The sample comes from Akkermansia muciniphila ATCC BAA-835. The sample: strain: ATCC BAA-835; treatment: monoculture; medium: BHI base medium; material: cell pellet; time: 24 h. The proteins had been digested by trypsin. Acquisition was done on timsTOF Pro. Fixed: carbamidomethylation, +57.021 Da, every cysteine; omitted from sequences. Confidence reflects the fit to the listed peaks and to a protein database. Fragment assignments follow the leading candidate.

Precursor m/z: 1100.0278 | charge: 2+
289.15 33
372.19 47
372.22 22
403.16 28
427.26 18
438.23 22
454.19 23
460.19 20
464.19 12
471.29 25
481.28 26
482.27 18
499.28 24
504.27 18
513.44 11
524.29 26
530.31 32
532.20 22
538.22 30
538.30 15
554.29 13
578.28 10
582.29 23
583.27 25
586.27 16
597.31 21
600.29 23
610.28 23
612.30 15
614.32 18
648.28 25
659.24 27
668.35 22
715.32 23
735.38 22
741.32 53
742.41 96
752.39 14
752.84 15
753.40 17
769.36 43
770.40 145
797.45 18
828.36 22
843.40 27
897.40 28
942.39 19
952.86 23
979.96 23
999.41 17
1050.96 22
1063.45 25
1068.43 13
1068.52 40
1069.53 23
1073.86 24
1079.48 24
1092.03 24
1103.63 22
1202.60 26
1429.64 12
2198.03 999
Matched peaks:
| m/z | ion |
|---|---|
| 741.32 | y6 |
| 828.36 | y7 |
| 942.39 | y8 |
| 999.41 | y9 |
| 1429.64 | y13 |
| 715.32 | y13++ |
| 499.28 | b6 |
| 614.32 | b7 |
| 770.40 | b9 |
| 372.19 | y3-H2O |
| 481.28 | b6-H2O |
| 752.39 | b9-H2O |
Match: GIAGTVDGVPYAVGNSGFM(+15.99)QDK
Confidence: 90%
Runners-up: nothing close
Mods: oxidation on M19 | Elemental formula: C95H147N25O33S | Calculated mass: 2198.0314 Da | Precursor error: +4.4 ppm | Bonds covered: 7 of 21 | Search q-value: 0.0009 | From protein: Heavy metal translocating P-type ATPase (Amuc_0876, B2UQH4)